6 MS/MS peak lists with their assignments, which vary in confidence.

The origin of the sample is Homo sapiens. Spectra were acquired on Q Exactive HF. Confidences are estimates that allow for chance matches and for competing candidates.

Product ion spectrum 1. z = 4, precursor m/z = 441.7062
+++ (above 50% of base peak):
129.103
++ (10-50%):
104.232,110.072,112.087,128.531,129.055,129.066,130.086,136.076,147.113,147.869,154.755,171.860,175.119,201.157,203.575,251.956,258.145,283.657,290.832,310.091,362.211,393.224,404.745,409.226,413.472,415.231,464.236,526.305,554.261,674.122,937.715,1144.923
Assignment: unidentified

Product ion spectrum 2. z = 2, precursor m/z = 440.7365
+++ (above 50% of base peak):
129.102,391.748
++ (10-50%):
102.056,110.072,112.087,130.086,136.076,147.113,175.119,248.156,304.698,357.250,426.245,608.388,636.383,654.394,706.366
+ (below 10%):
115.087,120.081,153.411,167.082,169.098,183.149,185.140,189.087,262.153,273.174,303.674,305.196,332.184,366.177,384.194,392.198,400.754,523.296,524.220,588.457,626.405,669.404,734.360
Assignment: RS(+79.97)VPTLK (prob. 0.45) or RSVPT(+79.97)LK (prob. 0.35) or RSVT(+79.97)PLK (prob. 0.15)
Fragment matches (top candidate): immonium R-NH3 112.087, y1-H2O+ 129.102, y1-NH3+ 130.086, y1+ 147.113, b5-H3PO4++ 262.153, precursor-H3PO4++ 391.748, b5-H3PO4+ 523.296, y6-H3PO4+ 626.405, b6-H3PO4+ 636.383, y6-H2O+ 706.366, b6+ 734.360

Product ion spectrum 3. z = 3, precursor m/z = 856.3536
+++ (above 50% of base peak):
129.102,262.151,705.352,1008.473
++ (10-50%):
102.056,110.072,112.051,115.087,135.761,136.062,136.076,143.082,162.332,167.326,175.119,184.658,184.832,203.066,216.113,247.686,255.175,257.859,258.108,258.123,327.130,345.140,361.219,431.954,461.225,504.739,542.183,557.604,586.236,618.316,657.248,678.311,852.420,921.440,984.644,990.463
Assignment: unknown

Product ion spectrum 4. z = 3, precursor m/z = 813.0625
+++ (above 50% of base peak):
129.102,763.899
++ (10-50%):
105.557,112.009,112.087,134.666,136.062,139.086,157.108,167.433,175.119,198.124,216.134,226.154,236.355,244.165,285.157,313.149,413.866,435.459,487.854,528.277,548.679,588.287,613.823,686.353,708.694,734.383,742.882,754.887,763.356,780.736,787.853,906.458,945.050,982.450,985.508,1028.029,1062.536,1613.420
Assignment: unidentified

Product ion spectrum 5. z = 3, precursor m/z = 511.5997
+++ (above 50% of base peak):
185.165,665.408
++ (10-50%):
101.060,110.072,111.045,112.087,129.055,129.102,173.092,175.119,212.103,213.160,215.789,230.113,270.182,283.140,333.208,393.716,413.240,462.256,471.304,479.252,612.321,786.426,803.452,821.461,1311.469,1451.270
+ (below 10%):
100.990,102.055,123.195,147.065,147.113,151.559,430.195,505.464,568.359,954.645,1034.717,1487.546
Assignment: LVGATATSS(+79.97)PPPKAR (prob. 0.70) or LVGATATS(+79.97)SPPPKAR (prob. 0.20)
Positional isomers that this scan does not fully resolve.
Fragment matches (top candidate): immonium R-NH3 112.087, internal AT 173.092, y1+ 175.119, a2+ 185.165, internal GAT-H2O 212.103, b2+ 213.160, internal GAT 230.113, b3+ 270.182, y6++ 333.208, y4+ 471.304, y5+ 568.359, y6+ 665.408, y8-H3PO4+ 821.461

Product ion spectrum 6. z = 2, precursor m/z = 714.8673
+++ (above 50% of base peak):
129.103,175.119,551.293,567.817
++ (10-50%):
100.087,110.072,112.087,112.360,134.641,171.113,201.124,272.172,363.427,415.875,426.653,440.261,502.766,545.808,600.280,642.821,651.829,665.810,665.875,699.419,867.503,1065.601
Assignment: unassigned